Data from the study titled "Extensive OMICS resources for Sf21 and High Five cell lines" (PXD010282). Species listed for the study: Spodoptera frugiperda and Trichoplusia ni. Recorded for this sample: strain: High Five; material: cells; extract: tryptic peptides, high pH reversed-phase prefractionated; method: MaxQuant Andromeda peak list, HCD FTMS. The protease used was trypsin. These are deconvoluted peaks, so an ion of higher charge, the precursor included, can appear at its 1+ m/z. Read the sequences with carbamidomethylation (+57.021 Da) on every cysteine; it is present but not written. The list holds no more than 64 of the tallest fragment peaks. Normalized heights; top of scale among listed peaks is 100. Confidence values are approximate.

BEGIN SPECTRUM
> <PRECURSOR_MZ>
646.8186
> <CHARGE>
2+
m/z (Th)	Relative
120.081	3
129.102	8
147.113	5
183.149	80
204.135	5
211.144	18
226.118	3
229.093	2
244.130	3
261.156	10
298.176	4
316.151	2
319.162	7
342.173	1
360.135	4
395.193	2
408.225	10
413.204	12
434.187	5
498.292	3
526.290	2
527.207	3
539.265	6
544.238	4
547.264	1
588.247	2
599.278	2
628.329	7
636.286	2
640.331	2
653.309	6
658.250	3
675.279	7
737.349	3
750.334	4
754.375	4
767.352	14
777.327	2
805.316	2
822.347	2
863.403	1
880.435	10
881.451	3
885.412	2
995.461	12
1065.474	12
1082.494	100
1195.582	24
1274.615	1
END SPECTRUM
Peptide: PISDINNMFNK
Match probability: 99%
Could also be: none in contention
Formula: C56H89N15O18S; Explained intensity: 85%; Bonds covered: 10 of 10; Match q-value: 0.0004; Neutral mass: 1291.623 Da; Stretches of unproven order: none
Assigned peaks: 147.113 (y1), 261.156 (y2), 408.225 (y3), 539.265 (y4), 653.309 (y5), 767.352 (y6), 880.435 (y7), 995.461 (y8), 1082.494 (y9), 1195.582 (y10), 211.144 (b2), 298.176 (b3), 413.204 (b4), 526.290 (b5), 640.331 (b6), 754.375 (b7), 885.412 (b8), 129.102 (y1-H2O), 244.130 (y2-NH3), 636.286 (y5-NH3), 863.403 (y7-NH3), 1065.474 (y9-NH3), 395.193 (b4-H2O), 737.349 (b7-NH3), 183.149 (a2), 498.292 (a5), 229.093 (int(NN)), 316.151 (int(ISD)), 360.135 (int(NNM)), 120.081 (imm F)